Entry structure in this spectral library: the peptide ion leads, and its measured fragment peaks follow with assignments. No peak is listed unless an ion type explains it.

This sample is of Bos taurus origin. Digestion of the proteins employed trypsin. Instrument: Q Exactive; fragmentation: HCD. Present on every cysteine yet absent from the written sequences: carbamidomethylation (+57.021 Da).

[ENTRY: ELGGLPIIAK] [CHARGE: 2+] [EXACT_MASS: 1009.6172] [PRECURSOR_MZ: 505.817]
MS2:
	MZ=147.1131; y=45; label=y1
	MZ=201.1232; y=19; label=y2-NH3
	MZ=215.1386; y=55; label=a2
	MZ=218.1506; y=15; label=y2
	MZ=225.1238; y=20; label=b2-H2O
	MZ=243.1344; y=11; label=b2
	MZ=282.1452; y=13; label=b3-H2O
	MZ=324.2287; y=17; label=int LPI
	MZ=331.2350; y=17; label=y3
	MZ=339.1652; y=35; label=b4-H2O
	MZ=341.2188; y=84; label=int LGGL
	MZ=541.3710; y=100; label=y5
	MZ=768.4979; y=73; label=y8
Probability correct: 0.98